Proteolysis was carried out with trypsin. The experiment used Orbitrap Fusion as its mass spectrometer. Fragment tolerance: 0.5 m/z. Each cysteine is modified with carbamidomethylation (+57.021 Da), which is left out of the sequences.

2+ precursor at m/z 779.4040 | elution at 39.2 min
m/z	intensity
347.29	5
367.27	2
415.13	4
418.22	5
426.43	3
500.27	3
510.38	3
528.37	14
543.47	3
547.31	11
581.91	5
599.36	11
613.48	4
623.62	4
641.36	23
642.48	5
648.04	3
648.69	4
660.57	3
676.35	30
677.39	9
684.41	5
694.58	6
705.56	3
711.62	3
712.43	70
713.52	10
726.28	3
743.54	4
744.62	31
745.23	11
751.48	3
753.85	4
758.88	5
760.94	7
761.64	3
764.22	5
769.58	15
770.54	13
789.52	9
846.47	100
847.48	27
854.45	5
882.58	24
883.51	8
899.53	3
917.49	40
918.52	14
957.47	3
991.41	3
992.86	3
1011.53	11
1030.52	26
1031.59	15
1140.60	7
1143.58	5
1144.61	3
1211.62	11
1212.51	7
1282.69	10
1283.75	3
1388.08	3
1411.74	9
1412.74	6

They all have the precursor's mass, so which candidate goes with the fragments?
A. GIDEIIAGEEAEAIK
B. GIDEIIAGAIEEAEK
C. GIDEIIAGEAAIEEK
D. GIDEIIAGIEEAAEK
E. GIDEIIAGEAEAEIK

The peptide is GIDEIIAGIEEAAEK (D). In terms of matched b and y ions, the counts are 14 for A, 16 for B, 15 for C, 22 for D and 14 for E.

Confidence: 99%
Marked peaks: 846.47 (y8), 712.43 (b7), 917.49 (y9), 676.35 (y6), 847.48 (y8 M+1), 1030.52 (y10), 882.58 (b9), 641.36 (b6), 769.58 (b8), 1031.59 (y10 M+1), 918.52 (y9 M+1), 528.37 (b5), 1011.53 (b10), 1211.62 (b12), 547.31 (y5), 713.52 (b7 M+1), 1282.69 (b13), 1411.74 (b14), 789.52 (y7), 677.39 (y6 M+1), 883.51 (b9 M+1), 1140.60 (b11), 1212.51 (b12 M+1), 1412.74 (b14 M+1), 642.48 (b6 M+1), 684.41 (a7), 418.22 (y4), 347.29 (y3), 1143.58 (y11), 613.48 (a6), 415.13 (b4), 500.27 (a5), 751.48 (b8-H2O), 510.38 (b5-H2O), 1283.75 (b13 M+1), 899.53 (y9-H2O), 1144.61 (y11 M+1)